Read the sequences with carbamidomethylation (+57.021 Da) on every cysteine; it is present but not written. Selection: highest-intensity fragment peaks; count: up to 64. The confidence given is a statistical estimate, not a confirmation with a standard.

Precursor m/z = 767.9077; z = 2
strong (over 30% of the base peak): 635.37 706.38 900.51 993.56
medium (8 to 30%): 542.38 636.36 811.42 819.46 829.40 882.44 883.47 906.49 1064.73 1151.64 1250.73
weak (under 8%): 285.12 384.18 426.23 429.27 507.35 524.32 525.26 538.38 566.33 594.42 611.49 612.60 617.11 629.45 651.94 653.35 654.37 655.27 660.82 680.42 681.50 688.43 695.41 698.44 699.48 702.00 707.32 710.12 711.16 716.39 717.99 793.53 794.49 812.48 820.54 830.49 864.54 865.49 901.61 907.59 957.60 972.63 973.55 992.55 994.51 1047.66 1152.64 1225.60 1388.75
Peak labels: 538.38: y4, 635.37: y5 +P, 706.38: y6 +A, 819.46: y7 +L, 906.49: y8 +S, 993.56: y9 +S, 1064.73: y10 +A, 1151.64: y11 +S, 1250.73: y12 +V, 285.12: b3 +GNI, 384.18: b4 +V, 542.38: b6 +SA, 629.45: b7 +S, 716.39: b8 +S, 829.40: b9 +L, 900.51: b10 +A, 1225.60: b13 +PDL, 1388.75: b14 +Y, 524.32: b6-H2O, 525.26: b6-NH3, 611.49: b7-H2O, 698.44: b8-H2O, 811.42: b9-H2O, 882.44: b10-H2O, 636.36: y5+i, 707.32: y6+i, 820.54: y7+i, 830.49: b9+i, 901.61: b10+i, 907.59: y8+i, 994.51: y9+i, 1152.64: y11+i
ID: GNIVSASSLAPDLYK
Probability: 99%
Modified residues: none
Calculated mass: 1533.8039 Da
Precursor mass error: -2.0 ppm
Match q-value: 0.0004
Source protein: Large ribosomal subunit protein uL18 (rplR, Q601J8)
Location: 68-82
Taxon: Mesomycoplasma hyopneumoniae
Observed mass: 1533.801 Da
Residues whose order the peaks leave open: G1-I3, D12-L13

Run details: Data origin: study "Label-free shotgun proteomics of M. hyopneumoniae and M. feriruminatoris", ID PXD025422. The study's record names Mesomycoplasma hyopneumoniae 232 and Mycoplasma feriruminatoris. The sample: strain: 232; material: cells; medium: Hayflick medium without glucose with 0.5% sodium pyruvate; time: 48 h growth. Cleaved with trypsin. Setup: LTQ Orbitrap Velos, CID. Low-resolution MS/MS; allow 0.5 m/z on fragment masses.